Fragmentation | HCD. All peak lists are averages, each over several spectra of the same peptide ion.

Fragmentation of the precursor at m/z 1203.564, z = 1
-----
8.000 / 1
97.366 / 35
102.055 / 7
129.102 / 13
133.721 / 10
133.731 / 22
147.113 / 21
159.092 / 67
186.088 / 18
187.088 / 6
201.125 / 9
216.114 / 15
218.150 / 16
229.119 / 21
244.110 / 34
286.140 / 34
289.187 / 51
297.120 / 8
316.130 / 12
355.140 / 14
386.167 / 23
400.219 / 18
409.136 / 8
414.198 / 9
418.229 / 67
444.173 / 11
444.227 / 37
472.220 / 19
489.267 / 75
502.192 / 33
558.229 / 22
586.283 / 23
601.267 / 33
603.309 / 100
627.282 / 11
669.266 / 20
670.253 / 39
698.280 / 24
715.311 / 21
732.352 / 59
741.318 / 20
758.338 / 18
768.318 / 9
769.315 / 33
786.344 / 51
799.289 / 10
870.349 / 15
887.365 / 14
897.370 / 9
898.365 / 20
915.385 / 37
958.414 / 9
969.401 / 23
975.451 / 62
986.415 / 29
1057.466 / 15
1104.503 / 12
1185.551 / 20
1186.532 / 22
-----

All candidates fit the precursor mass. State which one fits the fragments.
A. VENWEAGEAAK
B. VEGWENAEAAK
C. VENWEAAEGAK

B, namely VEGWENAEAAK. b and y ions matched to peaks: 11 for A, 18 for B and 7 for C.

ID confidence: 99%
Identified fragments: E immonium at 102.055, y(1)-H2O+ at 129.102, y(1)+ at 147.113, W immonium at 159.092, NA internal at 186.088, NA internal 13C at 187.088, a(2)+ at 201.125, GW-CO internal at 216.114, y(2)+ at 218.150, b(2)+ at 229.119, GW internal at 244.110, b(3)+ at 286.140, y(3)+ at 289.187, WE internal at 316.130, NAEA internal at 386.167, y(4)-H2O+ at 400.219, y(4)+ at 418.229, ENAE internal at 444.173, a(4)+ at 444.227, b(4)+ at 472.220, y(5)+ at 489.267, EGWE internal at 502.192, y(6)-NH3+ at 586.283, b(5)+ at 601.267, y(6)+ at 603.309, b(6)-NH3+ at 698.280, b(6)+ at 715.311, y(7)+ at 732.352, a(7)+ at 758.338, b(7)-NH3+ at 769.315, b(7)+ at 786.344, b(8)-H2O+ at 897.370, b(8)-NH3+ at 898.365, b(8)+ at 915.385, a(9)+ at 958.414, b(9)-NH3+ at 969.401, y(9)+ at 975.451, b(9)+ at 986.415, b(10)+ at 1057.466, y(10)+ at 1104.503, precursor-H2O+ at 1185.551, precursor-NH3+ at 1186.532